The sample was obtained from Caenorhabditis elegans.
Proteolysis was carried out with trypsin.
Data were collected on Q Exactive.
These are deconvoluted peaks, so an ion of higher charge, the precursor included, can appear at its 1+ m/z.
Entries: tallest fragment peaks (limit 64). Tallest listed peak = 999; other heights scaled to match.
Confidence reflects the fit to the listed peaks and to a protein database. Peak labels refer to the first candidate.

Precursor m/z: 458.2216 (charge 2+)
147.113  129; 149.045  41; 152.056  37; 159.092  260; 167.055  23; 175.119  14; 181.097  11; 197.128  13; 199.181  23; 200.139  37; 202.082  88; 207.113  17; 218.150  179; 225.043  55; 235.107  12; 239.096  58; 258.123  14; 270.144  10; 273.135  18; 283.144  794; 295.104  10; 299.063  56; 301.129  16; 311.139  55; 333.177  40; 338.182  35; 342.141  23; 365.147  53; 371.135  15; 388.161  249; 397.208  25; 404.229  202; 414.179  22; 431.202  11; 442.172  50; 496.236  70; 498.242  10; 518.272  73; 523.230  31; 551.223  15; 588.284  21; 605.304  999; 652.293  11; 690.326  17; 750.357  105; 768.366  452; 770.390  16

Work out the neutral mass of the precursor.
By the relation M = (m/z − 1.00728) × 2, M is 914.429 Da.

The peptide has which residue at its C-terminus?
Lysine [K].

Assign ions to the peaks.
147.113: y1 +K
218.150: y2 +A
404.229: y3 +W
518.272: y4 +N
605.304: y5 +S
768.366: y6 +Y
311.139: b2 +FY
200.139: y2-H2O
750.357: y6-H2O
283.144: a2
202.082: int(SN)
258.123: int(WA)
273.135: int(NW-CO)
301.129: int(NW)
365.147: int(YSN)
388.161: int(SNW)
551.223: int(YSNW)
159.092: imm W

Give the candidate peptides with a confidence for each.
FYSNWAK
Certainty: firm, 99%